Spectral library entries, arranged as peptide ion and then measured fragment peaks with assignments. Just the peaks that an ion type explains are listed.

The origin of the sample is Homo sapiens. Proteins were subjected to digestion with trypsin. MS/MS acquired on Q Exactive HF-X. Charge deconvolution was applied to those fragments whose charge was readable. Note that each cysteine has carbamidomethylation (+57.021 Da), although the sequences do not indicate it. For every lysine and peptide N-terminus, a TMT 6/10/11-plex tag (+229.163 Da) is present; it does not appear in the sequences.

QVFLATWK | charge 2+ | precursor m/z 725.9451
101.071 [4] <imm. Q>
120.081 [13] <imm. F>
159.092 [7] <imm. W>
230.171 [100] <cleaved tag>
247.145 [3] <VF internal>
261.160 [2] <FL internal>
330.235 [23] <a1>
358.230 [67] <b1>
376.277 [40] <y1>
429.303 [10] <a2>
457.298 [35] <b2>
562.357 [22] <y2>
576.372 [8] <a3>
604.367 [33] <b3>
663.405 [21] <y3>
689.457 [3] <a4>
717.453 [23] <b4>
734.442 [20] <y4>
788.490 [18] <b5>
847.527 [10] <y5>
871.526 [4] <b6-H2O>
889.537 [9] <b6>
994.595 [13] <y6>
1093.667 [7] <y7>
1450.886 [41] <precursor>
How sure: high, 99%

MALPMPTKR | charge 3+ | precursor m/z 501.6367
112.087 [5] <imm. R-NH3>
158.093 [6] <y1-NH3>
175.119 [40] <y1>
230.171 [100] <cleaved tag>
333.217 [7] <a1>
361.212 [14] <b1>
404.254 [6] <a2>
432.249 [45] <b2>
517.339 [6] <a3>
545.333 [74] <b3>
642.388 [3] <b4>
713.453 [25] <y4-NH3>
730.479 [17] <y4>
773.426 [7] <b5>
941.548 [7] <y6-NH3>
958.573 [49] <y6>
1071.656 [8] <y7>
1142.694 [10] <y8>
How sure: high, 99%

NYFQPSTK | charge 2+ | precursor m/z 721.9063
230.171 [100] <cleaved tag>
344.214 [21] <b1>
376.277 [21] <y1>
479.284 [7] <a2>
507.278 [16] <b2>
626.352 [7] <a3>
654.349 [11] <b3>
661.410 [42] <y4>
782.404 [17] <b4>
936.538 [7] <y6>
1442.812 [34] <precursor>
How sure: fairly high, 95%